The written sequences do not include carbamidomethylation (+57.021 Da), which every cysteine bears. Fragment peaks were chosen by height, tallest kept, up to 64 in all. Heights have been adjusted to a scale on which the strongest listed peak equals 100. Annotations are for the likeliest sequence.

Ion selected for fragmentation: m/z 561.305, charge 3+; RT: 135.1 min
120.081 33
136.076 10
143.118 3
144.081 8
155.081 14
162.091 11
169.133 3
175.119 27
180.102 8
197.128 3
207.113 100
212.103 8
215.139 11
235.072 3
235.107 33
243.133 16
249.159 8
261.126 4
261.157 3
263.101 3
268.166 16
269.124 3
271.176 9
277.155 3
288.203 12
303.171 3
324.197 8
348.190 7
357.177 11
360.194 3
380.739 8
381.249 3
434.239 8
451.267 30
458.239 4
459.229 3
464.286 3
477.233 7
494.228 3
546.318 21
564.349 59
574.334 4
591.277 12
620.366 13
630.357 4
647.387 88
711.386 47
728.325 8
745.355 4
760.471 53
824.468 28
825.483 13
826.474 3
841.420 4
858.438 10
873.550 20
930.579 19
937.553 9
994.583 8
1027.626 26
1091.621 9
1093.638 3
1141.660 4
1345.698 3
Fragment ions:
  175.119 y1
  288.203 y2
  451.267 y3
  564.349 y4
  711.386 y5
  824.468 y6
  937.553 y7
  994.583 y8
  1091.621 y9
  546.318 y9^2+
  235.107 b2
  348.190 b3
  477.233 b4
  591.277 b5
  745.355 b7
  858.438 b8
  271.176 y2-NH3
  434.239 y3-NH3
  647.387 y5-CH4SO
  760.471 y6-CH4SO
  873.550 y7-CH4SO
  930.579 y8-CH4SO
  1027.626 y9-CH4SO
  459.229 b4-H2O
  728.325 b7-NH3
  207.113 a2
  155.081 PG internal
  212.103 NP internal
  215.139 LE-CO internal
  243.133 LE internal
  249.159 LY-CO internal
  261.126 IM(+15.99) internal
  261.157 FL internal
  268.166 PGL internal
  269.124 NPG internal
  277.155 LY internal
  357.177 LEN internal
  381.249 PGLI internal
  120.081 imm(F)
  136.076 imm(Y)
Peptide: SFLENPGLIM(+15.99)LYLR - secure
Theoretical neutral mass: 1680.8909 Da
Explained intensity: 86%
Cleavages seen: 12 of 13
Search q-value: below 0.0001
Observed mass: 1680.893 Da

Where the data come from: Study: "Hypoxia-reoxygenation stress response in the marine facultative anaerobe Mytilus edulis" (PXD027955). Sample from Mytilus edulis. Conditions of this sample: material: digestive gland mitochondria; extract: phosphoprotein enrichment; treatment: hypoxia-reoxygenation (10 min anoxia, 15 min reoxygenation). Protein digestion was performed with trypsin. Acquisition instrument: Q Exactive.